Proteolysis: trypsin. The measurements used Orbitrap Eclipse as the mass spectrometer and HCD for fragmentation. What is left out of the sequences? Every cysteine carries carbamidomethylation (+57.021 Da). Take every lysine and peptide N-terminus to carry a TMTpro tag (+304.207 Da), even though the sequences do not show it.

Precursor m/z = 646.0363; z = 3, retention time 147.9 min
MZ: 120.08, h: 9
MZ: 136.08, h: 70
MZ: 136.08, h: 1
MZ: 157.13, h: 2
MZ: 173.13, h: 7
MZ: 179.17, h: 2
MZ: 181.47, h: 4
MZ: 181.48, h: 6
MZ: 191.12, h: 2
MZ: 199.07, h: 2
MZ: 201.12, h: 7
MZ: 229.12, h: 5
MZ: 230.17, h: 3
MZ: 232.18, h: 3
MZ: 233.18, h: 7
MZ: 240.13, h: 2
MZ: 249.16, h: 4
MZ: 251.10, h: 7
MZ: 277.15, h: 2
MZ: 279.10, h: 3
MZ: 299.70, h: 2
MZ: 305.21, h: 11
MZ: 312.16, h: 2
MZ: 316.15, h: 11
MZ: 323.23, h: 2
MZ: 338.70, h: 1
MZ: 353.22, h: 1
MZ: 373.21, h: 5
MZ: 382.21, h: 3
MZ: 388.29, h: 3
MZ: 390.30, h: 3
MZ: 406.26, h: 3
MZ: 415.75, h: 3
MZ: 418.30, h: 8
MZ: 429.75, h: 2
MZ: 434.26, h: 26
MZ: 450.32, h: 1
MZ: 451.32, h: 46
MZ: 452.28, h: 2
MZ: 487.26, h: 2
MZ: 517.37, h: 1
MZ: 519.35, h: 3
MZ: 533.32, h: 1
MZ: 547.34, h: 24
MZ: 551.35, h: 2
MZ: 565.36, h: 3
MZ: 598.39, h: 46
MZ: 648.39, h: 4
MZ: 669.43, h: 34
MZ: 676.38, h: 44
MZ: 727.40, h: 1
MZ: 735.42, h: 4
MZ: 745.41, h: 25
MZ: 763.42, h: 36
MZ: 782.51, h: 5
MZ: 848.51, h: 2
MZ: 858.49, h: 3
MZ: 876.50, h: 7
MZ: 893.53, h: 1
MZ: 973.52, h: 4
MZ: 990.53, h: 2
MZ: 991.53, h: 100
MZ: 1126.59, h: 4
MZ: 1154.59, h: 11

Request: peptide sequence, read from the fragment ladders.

Precursor (3+) at m/z 646.0363: neutral mass 1935.087 Da.

From the C-terminus, the y series, with water plus one proton (19.018) as its origin:
y1 451.32: +432.30 = K(+304.21)
y2 598.39: +147.07 = F
y3 669.43: +71.04 = A
y4 782.51: +113.08 = L/I
From the last y ion to the whole peptide (MH+): 1153.58 = an unresolved gap

b ladder as read from the N-terminus, with a proton (1.007) as the base:
b1 434.26: +433.25 = E with the terminal +304.21
b2 547.34: +113.08 = L/I
b3 676.38: +129.04 = E
b4 763.42: +87.04 = S
b5 876.50: +113.08 = L/I
b6 991.53: +115.03 = D
b7 1154.59: +163.06 = Y

The matching sequence is ELESLDYLAFK, which has a calculated mass of 1935.085 Da. Telling L from I takes more than these masses.

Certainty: very high
Ion assignments:
y1: 451.32
y2: 598.39
y2(2+): 299.70
y3: 669.43
y4: 782.51
b1: 434.26
b2: 547.34
b3: 676.38
b4: 763.42
b5: 876.50
b6: 991.53
b7: 1154.59
b4-18: 745.41
b5-18: 858.49
b6-18: 973.52
a1: 406.26
a2: 519.35
a3: 648.39
a4: 735.42
a5: 848.51
a7: 1126.59
internal-SL-28: 173.13
internal-SL: 201.12
internal-LD: 229.12
internal-YL-28: 249.16
internal-DY-28: 251.10
internal-YL: 277.15
internal-DY: 279.10
internal-SLD: 316.15
imm F: 120.08
imm Y: 136.08
cleaved tag: 305.21